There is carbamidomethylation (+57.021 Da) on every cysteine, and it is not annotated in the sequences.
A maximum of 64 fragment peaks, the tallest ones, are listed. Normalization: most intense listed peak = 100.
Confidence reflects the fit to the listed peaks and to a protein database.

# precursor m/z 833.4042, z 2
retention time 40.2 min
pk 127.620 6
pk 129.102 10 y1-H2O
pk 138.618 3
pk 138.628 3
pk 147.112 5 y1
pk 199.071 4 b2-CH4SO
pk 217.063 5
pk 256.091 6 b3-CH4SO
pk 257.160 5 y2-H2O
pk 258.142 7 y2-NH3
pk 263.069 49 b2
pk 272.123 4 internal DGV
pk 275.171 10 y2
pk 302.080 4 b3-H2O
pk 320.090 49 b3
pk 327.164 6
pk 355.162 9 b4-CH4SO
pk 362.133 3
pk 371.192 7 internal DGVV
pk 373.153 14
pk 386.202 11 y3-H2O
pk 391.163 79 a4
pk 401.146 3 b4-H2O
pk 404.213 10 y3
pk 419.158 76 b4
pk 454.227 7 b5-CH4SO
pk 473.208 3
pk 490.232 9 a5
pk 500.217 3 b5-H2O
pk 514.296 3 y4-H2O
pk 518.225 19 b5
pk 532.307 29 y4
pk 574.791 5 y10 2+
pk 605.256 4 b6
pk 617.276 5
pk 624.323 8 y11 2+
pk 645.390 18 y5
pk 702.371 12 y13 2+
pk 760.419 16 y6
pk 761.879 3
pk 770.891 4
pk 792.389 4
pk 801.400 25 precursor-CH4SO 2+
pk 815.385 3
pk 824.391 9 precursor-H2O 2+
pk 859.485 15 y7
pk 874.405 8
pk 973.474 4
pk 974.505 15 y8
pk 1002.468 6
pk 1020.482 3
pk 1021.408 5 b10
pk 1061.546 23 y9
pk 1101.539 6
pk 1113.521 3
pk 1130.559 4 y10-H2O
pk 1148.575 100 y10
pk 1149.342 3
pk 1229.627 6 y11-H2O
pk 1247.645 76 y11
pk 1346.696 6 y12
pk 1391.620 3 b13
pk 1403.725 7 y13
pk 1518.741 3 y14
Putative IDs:
1. M(ox)DGVVSSDVDIKEQK, 99%
Chemical formula: C68H116N18O28S
Calculated mass: 1664.7927 Da
Error: +0.7 ppm
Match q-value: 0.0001
Order taken from the database: none

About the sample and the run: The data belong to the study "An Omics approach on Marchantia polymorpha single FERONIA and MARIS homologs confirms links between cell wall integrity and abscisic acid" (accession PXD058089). Origin (species): Marchantia polymorpha. Experimental condition: run type: fraction series; material: thallus with rhizoids; pooled conditions: Tak-1, Tak-2, Mpfer-1, Mpmri-1; extract: strong cation exchange fractionation; fraction: SCX fraction 5. The peptides come from proteins digested with trypsin. Fragment spectra were generated by HCD and measured on Q Exactive Plus.